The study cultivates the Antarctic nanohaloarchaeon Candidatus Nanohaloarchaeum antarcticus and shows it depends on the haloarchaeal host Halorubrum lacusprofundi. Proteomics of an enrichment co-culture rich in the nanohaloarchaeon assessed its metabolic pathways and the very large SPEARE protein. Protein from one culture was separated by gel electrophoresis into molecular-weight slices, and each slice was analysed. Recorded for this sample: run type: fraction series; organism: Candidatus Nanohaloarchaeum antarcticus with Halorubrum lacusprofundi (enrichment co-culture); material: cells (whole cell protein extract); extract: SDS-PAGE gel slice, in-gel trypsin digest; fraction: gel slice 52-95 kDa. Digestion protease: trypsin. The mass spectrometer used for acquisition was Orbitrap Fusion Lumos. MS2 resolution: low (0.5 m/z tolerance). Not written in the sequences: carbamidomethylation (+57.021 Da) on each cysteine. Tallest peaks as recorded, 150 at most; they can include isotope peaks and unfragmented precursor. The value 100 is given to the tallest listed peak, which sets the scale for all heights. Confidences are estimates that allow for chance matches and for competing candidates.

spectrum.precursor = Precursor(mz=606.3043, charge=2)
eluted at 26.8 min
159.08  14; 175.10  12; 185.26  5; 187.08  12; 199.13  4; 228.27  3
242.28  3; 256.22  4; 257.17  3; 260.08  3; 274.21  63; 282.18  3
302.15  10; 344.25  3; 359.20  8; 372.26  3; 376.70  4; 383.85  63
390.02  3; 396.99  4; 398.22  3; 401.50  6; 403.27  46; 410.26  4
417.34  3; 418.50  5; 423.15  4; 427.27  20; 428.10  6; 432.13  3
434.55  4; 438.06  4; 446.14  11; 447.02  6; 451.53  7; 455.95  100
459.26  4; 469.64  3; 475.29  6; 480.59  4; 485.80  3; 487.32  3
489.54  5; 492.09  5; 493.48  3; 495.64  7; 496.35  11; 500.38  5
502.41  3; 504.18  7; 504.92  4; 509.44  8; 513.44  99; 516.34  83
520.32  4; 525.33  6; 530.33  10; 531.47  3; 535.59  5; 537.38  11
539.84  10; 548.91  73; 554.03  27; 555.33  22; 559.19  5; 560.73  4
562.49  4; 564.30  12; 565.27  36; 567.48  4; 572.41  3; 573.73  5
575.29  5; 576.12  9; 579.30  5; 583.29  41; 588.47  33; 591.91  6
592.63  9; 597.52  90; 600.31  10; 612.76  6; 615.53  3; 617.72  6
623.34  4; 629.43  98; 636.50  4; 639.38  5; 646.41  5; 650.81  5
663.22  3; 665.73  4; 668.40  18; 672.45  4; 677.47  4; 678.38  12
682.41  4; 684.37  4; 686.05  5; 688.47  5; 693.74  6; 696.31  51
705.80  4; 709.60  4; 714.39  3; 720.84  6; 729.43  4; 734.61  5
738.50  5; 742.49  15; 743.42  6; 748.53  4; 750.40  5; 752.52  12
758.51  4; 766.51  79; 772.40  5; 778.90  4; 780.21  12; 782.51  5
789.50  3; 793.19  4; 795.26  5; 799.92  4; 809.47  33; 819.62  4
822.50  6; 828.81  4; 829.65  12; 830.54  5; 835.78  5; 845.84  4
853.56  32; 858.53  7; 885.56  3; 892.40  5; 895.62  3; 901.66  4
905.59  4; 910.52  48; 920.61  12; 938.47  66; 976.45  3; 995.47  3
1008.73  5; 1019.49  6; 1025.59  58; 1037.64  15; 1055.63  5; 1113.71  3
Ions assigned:
ion	m/z
y8^2	455.95
y9^2	513.44
y5	629.43
parent-H2O^2	597.52
y4	516.34
y6	766.51
y10^2	548.91
b9	938.47
y6^2	383.85
y2	274.21
y9	1025.59
b7	696.31
y8	910.52
y3	403.27
b6	583.29
b6-H2O	565.27
b8	809.47
y7	853.56
y7^2	427.27
b10	1037.64
a2	159.08
y1	175.10
b2	187.08
b7-H2O	678.38
b5	446.14
b3	302.15
y10-H2O^2	539.84
b4	359.20
b10-H2O	1019.49
y6-H2O	748.53
y2-H2O	256.22
Peptide call: DADGSHLIEVR 99%
Monoisotopic mass: 1210.5942 Da; Precursor error: -0.1 ppm; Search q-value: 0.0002; Observed mass: 1210.594 Da